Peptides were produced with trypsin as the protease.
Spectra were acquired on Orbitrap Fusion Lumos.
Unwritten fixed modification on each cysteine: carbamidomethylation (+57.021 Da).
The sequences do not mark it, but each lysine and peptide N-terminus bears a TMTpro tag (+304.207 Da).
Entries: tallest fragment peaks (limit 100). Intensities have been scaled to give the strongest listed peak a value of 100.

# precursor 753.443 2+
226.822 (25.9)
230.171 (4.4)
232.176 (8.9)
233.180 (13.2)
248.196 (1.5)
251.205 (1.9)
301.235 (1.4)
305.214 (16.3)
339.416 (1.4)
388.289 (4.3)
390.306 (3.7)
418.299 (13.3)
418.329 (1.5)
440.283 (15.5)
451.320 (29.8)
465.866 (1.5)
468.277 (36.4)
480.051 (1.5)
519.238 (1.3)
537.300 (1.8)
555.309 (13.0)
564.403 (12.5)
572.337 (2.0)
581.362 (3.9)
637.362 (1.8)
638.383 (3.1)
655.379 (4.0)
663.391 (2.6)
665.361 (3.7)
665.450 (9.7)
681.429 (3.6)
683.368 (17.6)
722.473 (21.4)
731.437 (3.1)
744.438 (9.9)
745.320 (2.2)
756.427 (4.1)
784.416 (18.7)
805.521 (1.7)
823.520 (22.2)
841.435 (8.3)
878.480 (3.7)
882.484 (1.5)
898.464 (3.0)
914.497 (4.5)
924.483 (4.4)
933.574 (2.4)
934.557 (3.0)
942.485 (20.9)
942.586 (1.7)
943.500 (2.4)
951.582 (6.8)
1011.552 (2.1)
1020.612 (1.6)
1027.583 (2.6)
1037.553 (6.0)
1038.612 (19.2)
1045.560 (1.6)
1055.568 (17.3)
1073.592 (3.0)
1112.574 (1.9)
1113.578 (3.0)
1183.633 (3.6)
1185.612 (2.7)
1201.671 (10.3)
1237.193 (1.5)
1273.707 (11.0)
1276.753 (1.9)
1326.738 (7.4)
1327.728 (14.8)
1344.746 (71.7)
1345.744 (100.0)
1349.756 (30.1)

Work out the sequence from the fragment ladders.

From precursor m/z 753.443 and charge 2+, the neutral mass comes to 1504.871 Da.

The y ladder begins at 19.018 (water plus a proton) and is read from the C-terminus:
y1 451.320: +432.302 = K(+304.21)
y2 564.403: +113.083 = L/I
y3 665.450: +101.047 = T
y4 722.473: +57.023 = G
y5 823.520: +101.047 = T
y6 951.582: +128.062 = Q
y7 1038.612: +87.030 = S
Gap from the last y ion to MH+: 467.27 = Y with the terminal +304.21

Here is the b series, read from the N-terminus and starting from a proton (1.007):
b1 468.277: +467.270 = Y with the terminal +304.21
b2 555.309: +87.032 = S
b3 683.368: +128.059 = Q
b4 784.416: +101.048 = T
b5 841.435: +57.019 = G
b6 942.485: +101.050 = T
b7 1055.568: +113.083 = L/I
The last b ion falls 432.30 short of MH+ minus water, which corresponds to K(+304.21)

The spectrum matches YSQTGTLK, whose calculated mass is 1504.875 Da. The steps do not tell L from I, so the letters chosen there are not shown by the ladders.

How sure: confident, 99%
Peaks accounted for: 451.320: y_1; 564.403: y_2; 665.450: y_3; 722.473: y_4; 823.520: y_5; 951.582: y_6; 1038.612: y_7; 468.277: b_1; 555.309: b_2; 683.368: b_3; 784.416: b_4; 841.435: b_5; 942.485: b_6; 1055.568: b_7; 933.574: y_6-H2O; 934.557: y_6-NH3; 537.300: b_2-H2O; 665.361: b_3-H2O; 1037.553: b_7-H2O; 440.283: a_1; 655.379: a_3; 744.438: precursor-H2O++; 305.214: cleaved tag